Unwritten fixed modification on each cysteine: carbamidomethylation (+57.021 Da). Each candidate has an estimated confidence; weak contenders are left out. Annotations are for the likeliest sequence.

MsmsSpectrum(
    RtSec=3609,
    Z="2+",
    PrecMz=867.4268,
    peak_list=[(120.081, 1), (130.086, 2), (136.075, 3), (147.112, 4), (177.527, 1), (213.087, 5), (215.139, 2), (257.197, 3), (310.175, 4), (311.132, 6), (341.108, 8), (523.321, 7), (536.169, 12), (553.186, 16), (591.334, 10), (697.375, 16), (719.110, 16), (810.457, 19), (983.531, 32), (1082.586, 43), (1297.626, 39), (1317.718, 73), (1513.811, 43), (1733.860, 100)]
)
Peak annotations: 147.112 y1, 310.175 y2, 983.531 y7, 1082.586 y8, 591.334 y9++, 697.375 y11++, 341.108 b3, 553.186 b5, 130.086 y1-NH3, 120.081 immonium F, 136.075 immonium Y
Putative IDs:
1) (-17.03)-QDNPDVVFRLEQYK (90%)
Modifications: cyclisation to pyroglutamate on the N-terminus; Formula: C78H116N20O25; Error: -1.7 ppm; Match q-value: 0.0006; Protein: Protein translocase subunit SecA (CHLRE_12g517900v5, A0A2K3D3X9); Taxon: Chlamydomonas reinhardtii; Observed mass: 1732.839 Da

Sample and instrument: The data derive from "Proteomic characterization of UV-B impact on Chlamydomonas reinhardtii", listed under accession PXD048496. The sample was sourced from Chlamydomonas reinhardtii. Sample conditions: material: cells, membrane-enriched pellet; treatment: UV-B; time: 16 h; medium: High Salt Medium. Protein cleavage by trypsin. MS/MS acquired on Q Exactive HF.